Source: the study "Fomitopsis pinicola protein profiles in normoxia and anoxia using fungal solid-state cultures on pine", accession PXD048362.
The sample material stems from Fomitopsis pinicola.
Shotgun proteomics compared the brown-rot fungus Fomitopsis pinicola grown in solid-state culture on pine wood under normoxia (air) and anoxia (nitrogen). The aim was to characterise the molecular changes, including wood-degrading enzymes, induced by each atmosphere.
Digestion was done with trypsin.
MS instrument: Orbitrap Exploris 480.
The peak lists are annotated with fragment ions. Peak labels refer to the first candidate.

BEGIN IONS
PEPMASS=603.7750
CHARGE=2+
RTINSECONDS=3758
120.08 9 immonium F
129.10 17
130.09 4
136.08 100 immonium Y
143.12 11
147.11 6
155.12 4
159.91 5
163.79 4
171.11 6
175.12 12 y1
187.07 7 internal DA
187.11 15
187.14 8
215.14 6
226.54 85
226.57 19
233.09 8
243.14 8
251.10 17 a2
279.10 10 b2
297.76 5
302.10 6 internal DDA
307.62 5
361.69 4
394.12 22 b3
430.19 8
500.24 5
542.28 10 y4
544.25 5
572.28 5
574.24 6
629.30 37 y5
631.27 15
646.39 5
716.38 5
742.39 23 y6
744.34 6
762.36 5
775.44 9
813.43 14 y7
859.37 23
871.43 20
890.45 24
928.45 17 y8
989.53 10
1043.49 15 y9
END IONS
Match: YDDAISGYFR (prob. 99%)
PTMs: none; Theoretical neutral mass: 1205.5353 Da; Bond coverage: 7 of 9; Measured neutral mass: 1205.535 Da